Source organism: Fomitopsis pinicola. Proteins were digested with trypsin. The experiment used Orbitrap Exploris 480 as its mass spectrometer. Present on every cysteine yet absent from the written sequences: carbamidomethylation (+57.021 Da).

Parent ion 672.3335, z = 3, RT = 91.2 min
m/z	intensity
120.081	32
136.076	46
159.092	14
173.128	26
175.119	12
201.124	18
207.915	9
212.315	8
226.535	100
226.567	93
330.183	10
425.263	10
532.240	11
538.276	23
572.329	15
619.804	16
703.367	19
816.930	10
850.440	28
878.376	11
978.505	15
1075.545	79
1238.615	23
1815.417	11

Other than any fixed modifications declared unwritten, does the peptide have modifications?
No modifications to list.

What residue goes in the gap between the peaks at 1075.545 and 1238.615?
The match is tyrosine (Y): gap 163.070, residue mass 163.063.

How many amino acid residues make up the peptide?
Peptide length = 16 residues.

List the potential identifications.
LSDNFSIYPQFMFHLR
Confidence: 0.99
Also possible: nothing close

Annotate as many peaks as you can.
175.119 y1, 425.263 y3, 572.329 y4, 703.367 y5, 850.440 y6, 978.505 y7, 1075.545 y8, 538.276 y8^2, 1238.615 y9, 619.804 y9^2, 201.124 b2, 173.128 a2, 120.081 imm. F, 136.076 imm. Y

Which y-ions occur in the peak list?
y1, y3, y4, y5, y6, y7, y8 and y9.

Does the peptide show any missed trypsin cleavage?
It has none.

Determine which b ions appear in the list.
b2.

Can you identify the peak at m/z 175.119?
m/z 175.119 represents y1, namely the last residue (R), charge 1+.